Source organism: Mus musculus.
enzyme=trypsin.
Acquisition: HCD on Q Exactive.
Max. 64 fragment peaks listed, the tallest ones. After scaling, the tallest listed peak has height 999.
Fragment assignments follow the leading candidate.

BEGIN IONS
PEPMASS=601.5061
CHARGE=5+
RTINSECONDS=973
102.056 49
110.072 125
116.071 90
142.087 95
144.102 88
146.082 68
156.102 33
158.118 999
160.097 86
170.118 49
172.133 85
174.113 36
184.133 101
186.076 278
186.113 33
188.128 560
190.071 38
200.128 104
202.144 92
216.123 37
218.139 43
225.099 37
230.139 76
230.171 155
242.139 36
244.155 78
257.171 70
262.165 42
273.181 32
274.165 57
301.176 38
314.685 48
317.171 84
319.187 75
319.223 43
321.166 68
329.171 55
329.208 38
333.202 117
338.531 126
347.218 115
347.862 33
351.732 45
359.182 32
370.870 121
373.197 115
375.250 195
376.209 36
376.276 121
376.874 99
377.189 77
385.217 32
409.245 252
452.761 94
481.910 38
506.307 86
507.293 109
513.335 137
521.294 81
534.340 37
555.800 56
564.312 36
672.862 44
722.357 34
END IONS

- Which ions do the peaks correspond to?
  376.28 [y1+ +K[TMT6plex]] | 513.34 [y2+ +H] | 257.17 [y2++] | 314.69 [y3++ +D] | 672.86 [y7++] | 351.73 [b2++ +[TMT6plex]-K[TMT6plex]D] | 409.25 [b3++ +D] | 452.76 [b4++ +S] | 521.29 [b5++ +H] | 347.86 [b5+++] | 376.87 [b6+++ +S] | 722.36 [b9++ +AED] | 481.91 [b9+++] | 555.80 [b6-H2O++] | 102.06 [imm(E)] | 110.07 [imm(H)] | 230.17 [intact tag]

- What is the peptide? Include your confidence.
  * [TMT6plex]-K[TMT6plex]DDSHSAEDSEDEK[TMT6plex]DDHK[TMT6plex] (confidence 99%)

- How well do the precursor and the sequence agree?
  Expected m/z 601.5048; deviation +2.2 ppm.

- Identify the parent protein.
  Nuclear ubiquitous casein and cyclin-dependent kinase substrate 1 (Nucks1, Q80XU3), residues 70 to 87.